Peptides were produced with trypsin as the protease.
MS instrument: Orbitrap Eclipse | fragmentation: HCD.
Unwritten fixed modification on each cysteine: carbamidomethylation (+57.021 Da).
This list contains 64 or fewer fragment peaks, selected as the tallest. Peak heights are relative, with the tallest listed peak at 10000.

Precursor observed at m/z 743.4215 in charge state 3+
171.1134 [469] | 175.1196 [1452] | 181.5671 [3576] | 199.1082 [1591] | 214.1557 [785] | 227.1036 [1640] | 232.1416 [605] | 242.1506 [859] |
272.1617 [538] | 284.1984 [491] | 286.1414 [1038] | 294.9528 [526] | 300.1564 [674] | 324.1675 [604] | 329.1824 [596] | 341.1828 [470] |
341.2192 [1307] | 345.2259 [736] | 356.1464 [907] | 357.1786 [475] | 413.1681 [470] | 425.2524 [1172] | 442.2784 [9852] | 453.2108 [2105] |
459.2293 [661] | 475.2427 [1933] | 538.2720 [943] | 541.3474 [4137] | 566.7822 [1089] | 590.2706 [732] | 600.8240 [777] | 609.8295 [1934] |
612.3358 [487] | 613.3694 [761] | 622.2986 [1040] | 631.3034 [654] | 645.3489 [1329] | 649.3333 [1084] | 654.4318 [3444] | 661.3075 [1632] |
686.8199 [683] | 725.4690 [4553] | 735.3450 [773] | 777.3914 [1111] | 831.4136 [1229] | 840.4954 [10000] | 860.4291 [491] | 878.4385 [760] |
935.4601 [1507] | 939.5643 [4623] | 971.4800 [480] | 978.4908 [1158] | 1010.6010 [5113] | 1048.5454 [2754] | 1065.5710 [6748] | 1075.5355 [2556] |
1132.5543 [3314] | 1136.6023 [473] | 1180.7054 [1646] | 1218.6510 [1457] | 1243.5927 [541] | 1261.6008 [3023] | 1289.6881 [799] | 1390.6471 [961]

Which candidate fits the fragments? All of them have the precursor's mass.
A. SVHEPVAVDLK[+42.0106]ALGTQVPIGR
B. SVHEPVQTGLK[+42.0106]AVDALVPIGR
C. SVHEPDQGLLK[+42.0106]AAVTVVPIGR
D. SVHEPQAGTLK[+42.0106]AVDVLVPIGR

B fits best. The number of matched b and y ions is 8 for A, 22 for B, 7 for C and 8 for D.

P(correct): 0.99
Peaks accounted for: 840.4954 -> y8 | 442.2784 -> y4 | 1010.6010 -> y10 | 939.5643 -> y9 | 725.4690 -> y7 | 541.3474 -> y5 | 654.4318 -> y6 | 1048.5454 -> b10 | 453.2108 -> b4 | 609.8295 -> b11(2+) | 1180.7054 -> y11 | 227.1036 -> int(EP) | 199.1082 -> int(EP-CO) | 935.4601 -> b9 | 1218.6510 -> b11 | 175.1196 -> y1 | 645.3489 -> b12(2+) | 341.2192 -> int(GLK[+42.0106]) | 425.2524 -> y4-NH3 | 777.3914 -> b7 | 649.3333 -> b6 | 286.1414 -> int(AVD) | 242.1506 -> int(K[+42.0106]A) | 1289.6881 -> b12 | 214.1557 -> int(K[+42.0106]A-CO) | 600.8240 -> b11-H2O(2+) | 878.4385 -> b8 | 345.2259 -> y3 | 300.1564 -> int(DAL) | 459.2293 -> b9-H2O(2+) | 232.1416 -> y2 | 324.1675 -> b3 | 329.1824 -> int(VQT) | 272.1617 -> int(TGL) | 284.1984 -> int(LK[+42.0106]) | 860.4291 -> b8-H2O | 357.1786 -> int(AVDA) | 171.1134 -> int(GL)